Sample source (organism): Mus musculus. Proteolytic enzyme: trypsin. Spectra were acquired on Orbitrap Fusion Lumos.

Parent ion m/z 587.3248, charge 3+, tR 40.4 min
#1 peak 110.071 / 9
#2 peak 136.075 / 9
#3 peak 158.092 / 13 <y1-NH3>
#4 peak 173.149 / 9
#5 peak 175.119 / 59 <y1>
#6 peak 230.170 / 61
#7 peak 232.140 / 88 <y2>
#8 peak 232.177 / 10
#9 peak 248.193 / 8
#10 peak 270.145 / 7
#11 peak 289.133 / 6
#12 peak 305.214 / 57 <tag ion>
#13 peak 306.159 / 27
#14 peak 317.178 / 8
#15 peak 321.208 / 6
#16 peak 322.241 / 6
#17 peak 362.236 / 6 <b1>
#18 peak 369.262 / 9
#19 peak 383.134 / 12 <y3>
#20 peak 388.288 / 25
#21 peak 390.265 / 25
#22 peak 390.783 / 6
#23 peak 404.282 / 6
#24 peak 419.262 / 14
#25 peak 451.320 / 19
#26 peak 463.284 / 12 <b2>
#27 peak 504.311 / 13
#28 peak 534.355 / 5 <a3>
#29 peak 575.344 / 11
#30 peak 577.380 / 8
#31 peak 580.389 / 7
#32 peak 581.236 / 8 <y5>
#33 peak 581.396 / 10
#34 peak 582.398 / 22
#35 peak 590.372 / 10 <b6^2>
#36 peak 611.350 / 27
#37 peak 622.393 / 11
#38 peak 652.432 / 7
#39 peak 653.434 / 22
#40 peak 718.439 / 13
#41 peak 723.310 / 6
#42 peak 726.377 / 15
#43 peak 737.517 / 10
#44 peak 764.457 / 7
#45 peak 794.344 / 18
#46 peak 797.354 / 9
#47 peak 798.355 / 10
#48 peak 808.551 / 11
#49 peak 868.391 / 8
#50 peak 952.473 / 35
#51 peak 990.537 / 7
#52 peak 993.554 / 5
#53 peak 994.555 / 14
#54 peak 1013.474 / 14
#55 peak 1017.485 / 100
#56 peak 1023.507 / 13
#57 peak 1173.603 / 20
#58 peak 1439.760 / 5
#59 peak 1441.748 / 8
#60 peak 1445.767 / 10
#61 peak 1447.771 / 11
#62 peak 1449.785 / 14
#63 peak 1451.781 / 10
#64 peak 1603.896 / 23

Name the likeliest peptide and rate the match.
[TMTpro]-GTVGQK[TMTpro]PTC[Trioxidation]GR
How sure: 0.90

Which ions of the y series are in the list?
y1, y2, y3 and y5.